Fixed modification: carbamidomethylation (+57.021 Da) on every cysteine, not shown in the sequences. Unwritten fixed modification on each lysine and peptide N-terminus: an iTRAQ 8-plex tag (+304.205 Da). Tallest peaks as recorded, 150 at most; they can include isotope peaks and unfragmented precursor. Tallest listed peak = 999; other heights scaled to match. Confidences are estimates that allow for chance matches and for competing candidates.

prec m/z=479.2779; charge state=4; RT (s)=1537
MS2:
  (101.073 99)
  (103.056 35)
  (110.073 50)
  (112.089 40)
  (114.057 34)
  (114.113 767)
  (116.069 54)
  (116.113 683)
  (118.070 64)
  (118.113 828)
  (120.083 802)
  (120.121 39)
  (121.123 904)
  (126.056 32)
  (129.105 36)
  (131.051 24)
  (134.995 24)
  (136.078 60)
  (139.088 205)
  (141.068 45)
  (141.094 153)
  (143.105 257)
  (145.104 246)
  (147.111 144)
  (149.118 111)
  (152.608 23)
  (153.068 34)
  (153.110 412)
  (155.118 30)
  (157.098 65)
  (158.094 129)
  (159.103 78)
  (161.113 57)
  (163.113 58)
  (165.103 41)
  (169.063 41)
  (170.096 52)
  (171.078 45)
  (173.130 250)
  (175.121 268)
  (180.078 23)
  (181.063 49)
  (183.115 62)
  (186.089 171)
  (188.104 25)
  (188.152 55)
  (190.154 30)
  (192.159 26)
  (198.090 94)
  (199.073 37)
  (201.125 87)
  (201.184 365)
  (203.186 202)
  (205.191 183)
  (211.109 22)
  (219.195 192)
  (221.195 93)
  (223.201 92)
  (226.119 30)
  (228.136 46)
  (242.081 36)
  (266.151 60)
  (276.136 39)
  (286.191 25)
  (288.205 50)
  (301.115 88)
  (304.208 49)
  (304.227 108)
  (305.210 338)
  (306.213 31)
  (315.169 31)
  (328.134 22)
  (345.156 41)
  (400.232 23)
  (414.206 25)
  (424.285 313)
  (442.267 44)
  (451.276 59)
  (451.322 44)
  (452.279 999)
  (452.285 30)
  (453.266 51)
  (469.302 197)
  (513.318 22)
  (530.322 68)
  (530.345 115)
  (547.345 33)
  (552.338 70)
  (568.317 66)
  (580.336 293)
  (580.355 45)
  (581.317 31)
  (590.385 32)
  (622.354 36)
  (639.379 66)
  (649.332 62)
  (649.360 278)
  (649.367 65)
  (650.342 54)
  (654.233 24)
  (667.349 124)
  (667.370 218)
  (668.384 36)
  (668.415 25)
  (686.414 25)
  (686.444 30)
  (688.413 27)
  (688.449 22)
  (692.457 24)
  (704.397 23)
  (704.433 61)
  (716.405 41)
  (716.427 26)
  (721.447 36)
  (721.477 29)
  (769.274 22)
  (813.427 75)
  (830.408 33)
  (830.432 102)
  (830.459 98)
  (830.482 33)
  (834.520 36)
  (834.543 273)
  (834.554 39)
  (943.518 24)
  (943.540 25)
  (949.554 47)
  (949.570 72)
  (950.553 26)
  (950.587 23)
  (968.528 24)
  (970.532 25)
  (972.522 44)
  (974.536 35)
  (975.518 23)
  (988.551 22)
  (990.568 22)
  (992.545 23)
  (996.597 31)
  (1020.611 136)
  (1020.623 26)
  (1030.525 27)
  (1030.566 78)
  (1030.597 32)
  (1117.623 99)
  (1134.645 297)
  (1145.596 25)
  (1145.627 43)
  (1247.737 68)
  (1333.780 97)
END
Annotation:
452.279,b1
118.113,tag reporter
114.113,tag reporter
116.113,tag reporter
305.210,whole tag
424.285,a1
1134.645,y7
580.336,b2
649.360,b3-H2O
834.543,y4
175.121,y1
667.370,b3
1020.611,y6
158.094,y1-NH3
1117.623,y7-NH3
301.115,NAD internal
949.570,y5
552.338,a2
1247.737,y8
639.379,a3
704.433,y3-NH3
304.208,y2 2+
120.121,tag reporter
721.447,y3
590.385,y2-NH3
306.213,whole tag isotope
Putative peptide: FQSLNADINKR, probability 99%
PTMs: only the fixed ones; Molecular formula: C70[13C]14H140N24[15N]2O24; Matched intensity: 41%; Bond coverage: 10 of 10; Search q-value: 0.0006; Source protein: Serpin domain-containing protein (SERPINB1, A0ABI7ZJH1); Location: 146-156; Organism: Felis catus; Precursor neutral mass: 1913.082 Da

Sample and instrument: The sample material stems from Felis catus. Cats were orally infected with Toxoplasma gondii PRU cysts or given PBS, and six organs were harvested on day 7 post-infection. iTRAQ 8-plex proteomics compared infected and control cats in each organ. Sample details: time: 7 days post-infection. The digestion used trypsin. Note that the instrument was TripleTOF 5600.